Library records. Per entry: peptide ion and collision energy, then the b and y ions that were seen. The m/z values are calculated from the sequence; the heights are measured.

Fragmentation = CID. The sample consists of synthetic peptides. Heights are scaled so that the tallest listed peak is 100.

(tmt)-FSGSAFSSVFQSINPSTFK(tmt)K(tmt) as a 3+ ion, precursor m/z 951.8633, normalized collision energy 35
1) 367.270 : 4 <y2++>
2) 376.276 : 54 <y1+>
3) 377.239 : 21 <b1+>
4) 440.805 : 7 <y3++>
5) 464.271 : 5 <b2+>
6) 491.328 : 13 <y4++>
7) 521.292 : 4 <b3+>
8) 534.845 : 6 <y5++>
9) 583.371 : 85 <y6++>
10) 608.324 : 11 <b4+>
11) 640.392 : 28 <y7++>
12) 679.361 : 37 <b5+>
13) 696.934 : 21 <y8++>
14) 733.534 : 23 <y2+>
15) 740.450 : 38 <y9++>
16) 804.480 : 13 <y10++>
17) 826.430 : 26 <b6+>
18) 878.014 : 21 <y11++>
19) 880.602 : 27 <y3+>
20) 913.462 : 25 <b7+>
21) 927.548 : 22 <y12++>
22) 971.064 : 7 <y13++>
23) 981.650 : 18 <y4+>
24) 1000.494 : 32 <b8+>
25) 1014.580 : 14 <y14++>
26) 1068.682 : 23 <y5+>
27) 1088.114 : 9 <y15++>
28) 1099.562 : 52 <b9+>
29) 1123.633 : 8 <y16++>
30) 1165.734 : 100 <y6+>
31) 1167.149 : 15 <y17++>
32) 1195.660 : 7 <y18++>
33) 1239.657 : 50 <b19++>
34) 1246.631 : 26 <b10+>
35) 1279.777 : 55 <y7+>
36) 1374.689 : 14 <b11+>
37) 1392.861 : 12 <y8+>
38) 1461.721 : 7 <b12+>
39) 1479.894 : 15 <y9+>
40) 1574.805 : 6 <b13+>
41) 1607.952 : 3 <y10+>
42) 1688.848 : 16 <b14+>
43) 1755.021 : 4 <y11+>

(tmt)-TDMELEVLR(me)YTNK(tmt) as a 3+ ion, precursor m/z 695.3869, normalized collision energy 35
1) 331.218 : 5 <b1+>
2) 376.276 : 10 <y1+>
3) 377.718 : 1 <y4++>
4) 446.245 : 31 <b2+>
5) 462.777 : 1 <y5++>
6) 490.319 : 12 <y2+>
7) 519.319 : 2 <y6++>
8) 568.853 : 32 <y7++>
9) 577.285 : 5 <b3+>
10) 591.366 : 24 <y3+>
11) 633.374 : 7 <y8++>
12) 665.866 : 12 <b9++>
13) 689.916 : 12 <y9++>
14) 706.328 : 24 <b4+>
15) 747.397 : 2 <b10++>
16) 754.430 : 46 <y4+>
17) 797.921 : 4 <b11++>
18) 819.958 : 100 <y11++>
19) 854.943 : 14 <b12++>
20) 877.471 : 18 <y12++>
21) 924.546 : 1 <y5+>
22) 948.455 : 42 <b6+>
23) 1047.523 : 19 <b7+>
24) 1160.607 : 10 <b8+>

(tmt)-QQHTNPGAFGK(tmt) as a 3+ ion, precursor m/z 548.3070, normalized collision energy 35
1) 312.177 : 6 <b3++>
2) 354.716 : 4 <y5++>
3) 362.701 : 9 <b4++>
4) 376.276 : 11 <y1+>
5) 403.242 : 62 <y6++>
6) 419.722 : 66 <b5++>
7) 433.297 : 45 <y2+>
8) 460.264 : 11 <y7++>
9) 468.248 : 21 <b6++>
10) 486.287 : 11 <b2+>
11) 496.759 : 32 <b7++>
12) 510.787 : 8 <y8++>
13) 532.278 : 100 <b8++>
14) 579.317 : 6 <y9++>
15) 580.366 : 47 <y3+>
16) 605.812 : 21 <b9++>
17) 623.346 : 9 <b3+>
18) 634.323 : 9 <b10++>
19) 643.346 : 4 <y10++>
20) 651.403 : 19 <y4+>
21) 708.424 : 9 <y5+>
22) 724.394 : 9 <b4+>
23) 805.477 : 40 <y6+>
24) 838.437 : 26 <b5+>
25) 919.520 : 4 <y7+>